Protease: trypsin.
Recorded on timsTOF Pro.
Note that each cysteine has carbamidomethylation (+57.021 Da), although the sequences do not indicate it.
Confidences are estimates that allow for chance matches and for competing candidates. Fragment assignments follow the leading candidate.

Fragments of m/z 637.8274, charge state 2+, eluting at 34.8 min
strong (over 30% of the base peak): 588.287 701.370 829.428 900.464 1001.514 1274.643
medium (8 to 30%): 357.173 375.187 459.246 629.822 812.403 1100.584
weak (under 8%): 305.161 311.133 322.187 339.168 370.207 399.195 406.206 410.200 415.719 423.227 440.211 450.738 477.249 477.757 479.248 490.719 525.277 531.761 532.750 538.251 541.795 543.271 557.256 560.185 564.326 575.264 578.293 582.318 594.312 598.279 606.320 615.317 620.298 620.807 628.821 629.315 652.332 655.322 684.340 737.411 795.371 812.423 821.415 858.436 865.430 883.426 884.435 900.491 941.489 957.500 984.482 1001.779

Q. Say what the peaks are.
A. 322.187: y2+ +FR | 459.246: y3+ +H | 588.287: y4+ +E | 701.370: y5+ +I | 829.428: y6+ +Q | 900.464: y7+ +A | 450.738: y7++ | 1001.514: y8+ +T | 1100.584: y9+ +V | 594.312: y10++ +S | 375.187: b4+ | 305.161: y2-NH3+ | 684.340: y5-NH3+ | 812.403: y6-NH3+ | 984.482: y8-NH3+ | 541.795: y9-H2O++ | 357.173: b4-H2O+ | 557.256: b6-NH3+ | 628.821: p-H2O++ | 629.315: p-NH3++ | 1274.643: p+ | 629.822: p-NH3++ isotope

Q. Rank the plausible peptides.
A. SSVTAQIEHFR, probability 99%

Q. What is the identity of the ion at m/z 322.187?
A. The ion y2+ gives the peak at m/z 322.187; it corresponds to the last 2 residues (FR), charge 1+.